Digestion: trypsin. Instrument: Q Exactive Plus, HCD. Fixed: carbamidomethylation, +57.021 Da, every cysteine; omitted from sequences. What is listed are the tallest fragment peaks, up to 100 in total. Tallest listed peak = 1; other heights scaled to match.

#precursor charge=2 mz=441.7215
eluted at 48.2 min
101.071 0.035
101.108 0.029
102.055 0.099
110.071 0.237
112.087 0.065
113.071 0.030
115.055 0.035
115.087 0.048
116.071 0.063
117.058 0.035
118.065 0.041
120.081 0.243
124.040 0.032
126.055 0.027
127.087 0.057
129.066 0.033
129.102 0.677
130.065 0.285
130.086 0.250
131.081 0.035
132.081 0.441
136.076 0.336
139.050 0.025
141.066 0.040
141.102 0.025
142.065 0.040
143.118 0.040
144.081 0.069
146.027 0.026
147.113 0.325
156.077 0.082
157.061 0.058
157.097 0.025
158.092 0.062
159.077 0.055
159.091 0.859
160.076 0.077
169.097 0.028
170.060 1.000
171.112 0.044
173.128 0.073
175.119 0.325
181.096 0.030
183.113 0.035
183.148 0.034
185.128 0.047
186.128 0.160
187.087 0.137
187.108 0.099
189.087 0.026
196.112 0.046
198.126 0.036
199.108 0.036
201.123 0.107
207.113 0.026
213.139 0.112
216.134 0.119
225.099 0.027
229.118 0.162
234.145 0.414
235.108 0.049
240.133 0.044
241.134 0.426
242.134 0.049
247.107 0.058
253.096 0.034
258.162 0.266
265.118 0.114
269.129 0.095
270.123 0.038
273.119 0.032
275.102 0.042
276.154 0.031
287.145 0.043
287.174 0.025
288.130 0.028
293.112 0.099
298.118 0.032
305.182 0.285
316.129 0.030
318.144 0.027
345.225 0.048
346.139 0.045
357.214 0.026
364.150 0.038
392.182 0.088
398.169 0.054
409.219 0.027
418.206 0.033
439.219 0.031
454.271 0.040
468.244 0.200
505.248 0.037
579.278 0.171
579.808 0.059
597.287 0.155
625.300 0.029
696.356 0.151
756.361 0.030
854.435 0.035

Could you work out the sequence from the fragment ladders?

Precursor record: m/z 441.7215 | charge 2+ | neutral mass 881.428 Da.

From the C-terminus, the y series, with water plus one proton (19.018) as its origin:
y1 147.113: +128.095 = K
y2 234.145: +87.032 = S
y3 305.182: +71.037 = A
y4 468.244: +163.062 = Y
y5 597.287: +129.043 = E
y6 696.356: +99.069 = V
From the final y ion to the whole peptide (MH+): 186.08 = W

Matched peptide: WVEYASK. Calculated mass: 881.428 Da.

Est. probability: 0.99
Labelled peaks: y1 = 147.113, y2 = 234.145, y3 = 305.182, y4 = 468.244, y5 = 597.287, y6 = 696.356, y1-18 = 129.102, y1-17 = 130.086, y2-18 = 216.134, y3-18 = 287.174, y5-18 = 579.278, a2 = 258.162, int. EYA-18 = 346.139, int. EYA = 364.150, int. VEY = 392.182, imm(K) = 101.108, imm(E) = 102.055, imm(Y) = 136.076, imm(W) = 159.091